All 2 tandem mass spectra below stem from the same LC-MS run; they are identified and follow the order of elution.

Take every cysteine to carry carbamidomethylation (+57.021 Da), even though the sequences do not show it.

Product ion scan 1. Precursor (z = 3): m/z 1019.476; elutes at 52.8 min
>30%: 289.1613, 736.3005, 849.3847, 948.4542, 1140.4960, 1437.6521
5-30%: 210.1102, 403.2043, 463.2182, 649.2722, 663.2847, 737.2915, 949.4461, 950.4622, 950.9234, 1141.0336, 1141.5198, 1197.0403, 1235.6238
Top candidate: ALYEAELSQMQQQVSDTSVVLSMDNNR (highly likely)
Theoretical neutral mass: 3055.4227 Da
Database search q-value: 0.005
Ions assigned:
ion	m/z
y2	289.16
y3	403.20
y5	649.27
y6	736.30
y7	849.38
y8	948.45
y13	1437.65

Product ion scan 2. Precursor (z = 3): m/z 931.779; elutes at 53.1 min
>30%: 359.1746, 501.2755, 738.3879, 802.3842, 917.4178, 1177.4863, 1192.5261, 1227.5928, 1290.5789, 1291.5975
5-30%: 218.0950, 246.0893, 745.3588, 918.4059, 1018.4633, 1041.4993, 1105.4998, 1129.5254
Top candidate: NMITGAAQM(+15.99)DGAILVVSSTDGPM(+15.99)PQTR (highly likely)
Theoretical neutral mass: 2792.3143 Da
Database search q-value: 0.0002
Ions assigned:
ion	m/z
a2	218.10
b2	246.09
b3	359.17
y4	501.28
y7-CH4SO	738.39
y6	745.36
y7	802.38
y8	917.42
y9	1018.46
y10-CH4SO	1041.50
y10	1105.50
b12	1177.49
y11	1192.53
y12-CH4SO	1227.59
b13	1290.58
y12	1291.60

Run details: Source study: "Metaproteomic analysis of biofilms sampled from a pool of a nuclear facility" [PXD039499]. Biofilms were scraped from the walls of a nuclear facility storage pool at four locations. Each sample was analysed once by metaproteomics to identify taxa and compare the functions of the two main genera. Enzymatic digestion was performed using trypsin. Note that the instrument was Q Exactive HF.